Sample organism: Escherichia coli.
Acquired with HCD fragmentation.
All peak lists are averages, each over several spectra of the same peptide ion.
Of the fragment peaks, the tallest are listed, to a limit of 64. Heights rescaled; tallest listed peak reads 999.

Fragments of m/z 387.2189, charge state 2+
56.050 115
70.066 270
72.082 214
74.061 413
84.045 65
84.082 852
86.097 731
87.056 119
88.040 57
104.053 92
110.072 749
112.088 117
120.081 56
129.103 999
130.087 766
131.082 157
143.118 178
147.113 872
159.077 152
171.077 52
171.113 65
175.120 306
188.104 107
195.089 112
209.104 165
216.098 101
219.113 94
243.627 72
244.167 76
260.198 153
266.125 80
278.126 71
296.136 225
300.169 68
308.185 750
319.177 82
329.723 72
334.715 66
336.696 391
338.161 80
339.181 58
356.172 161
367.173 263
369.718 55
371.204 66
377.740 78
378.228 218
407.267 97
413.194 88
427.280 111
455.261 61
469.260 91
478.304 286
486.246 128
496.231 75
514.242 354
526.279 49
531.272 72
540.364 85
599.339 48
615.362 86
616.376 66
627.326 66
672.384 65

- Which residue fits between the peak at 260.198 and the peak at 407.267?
  For a gap of 147.069, the match is phenylalanine (F), with residue mass 147.068.

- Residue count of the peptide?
  Peptide length = 7 residues.

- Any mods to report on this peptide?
  Negative.

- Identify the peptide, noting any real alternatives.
  TGHAFIK, 0.99

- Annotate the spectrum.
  {"y1-H2O": 129.10, "y1": 147.11, "immonium K-NH3": 84.08, "y1-NH3": 130.09, "y5^2": 308.19, "immonium H": 110.07, "immonium L/I": 86.10, "a1": 74.06, "y6^2": 336.70, "b5": 514.24, "y4": 478.30, "b4": 367.17, "b3": 296.14, "int HA": 209.10, "int HAF": 356.17, "a2": 131.08, "y2": 260.20, "b2": 159.08, "a5": 486.25, "int GH": 195.09, "y3": 407.27, "int AF": 219.11, "int HAFI": 469.26, "int GHAF": 413.19, "y5": 615.36, "int GHA": 266.13, "b5-H2O": 496.23, "b3-H2O": 278.13, "b6": 627.33, "y5 isotope": 616.38, "y6": 672.38, "a4": 339.18, "immonium F": 120.08, "a6": 599.34}

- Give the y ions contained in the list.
  y1, y2, y3, y4, y5 and y6.

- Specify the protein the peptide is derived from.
  Phosphomannomutase (manB, P24175), residues 309 to 315.

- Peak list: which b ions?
  b2, b3, b4, b5 and b6.